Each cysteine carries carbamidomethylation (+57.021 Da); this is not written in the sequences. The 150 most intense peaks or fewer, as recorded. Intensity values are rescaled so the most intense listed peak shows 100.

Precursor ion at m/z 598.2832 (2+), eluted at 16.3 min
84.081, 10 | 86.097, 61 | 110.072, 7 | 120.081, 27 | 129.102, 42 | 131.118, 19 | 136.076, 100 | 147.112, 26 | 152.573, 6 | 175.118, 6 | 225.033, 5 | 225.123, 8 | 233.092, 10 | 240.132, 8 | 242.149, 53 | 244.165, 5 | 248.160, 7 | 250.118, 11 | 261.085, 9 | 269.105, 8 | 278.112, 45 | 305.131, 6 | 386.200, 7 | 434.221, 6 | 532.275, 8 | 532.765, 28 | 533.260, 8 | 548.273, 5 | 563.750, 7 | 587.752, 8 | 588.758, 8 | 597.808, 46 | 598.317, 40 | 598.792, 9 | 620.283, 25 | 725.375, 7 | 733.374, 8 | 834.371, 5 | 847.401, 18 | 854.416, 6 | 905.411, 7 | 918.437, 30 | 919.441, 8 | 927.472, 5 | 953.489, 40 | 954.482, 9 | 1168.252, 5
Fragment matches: y1 +K 147.112 | y4 +EEQ 533.260 | y5 +S 620.283 | y6 +L 733.374 | y7 +N 847.401 | y8 +A 918.437 | b2 +YN 278.112 | y1-18 129.102 | y3-18 386.200 | b2-17 261.085 | a2 250.118 | imm(K-17) 84.081 | imm(L/I) 86.097 | imm(Y) 136.076 | y8+i 919.441
Top hit: YNANLSEEQK
Estimated probability: 99%
Mods: none
Theoretical neutral mass: 1194.5517 Da
Error: +0.1 ppm
Intensity explained: 49%
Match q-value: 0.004
Protein match: HMG box domain-containing protein (PSYICH_LOCUS6689, A0A9P0GE99)
Position in protein: 122-131
Residues the ladder does not order: Y1-N2, E7-Q9

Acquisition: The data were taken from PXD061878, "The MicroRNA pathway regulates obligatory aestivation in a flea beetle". Sample origin: Psylliodes chrysocephalus. Sample details: material: whole body, adult females (pool of 4). Proteolysis was carried out with trypsin. Spectra from Q Exactive, fragmentation method HCD.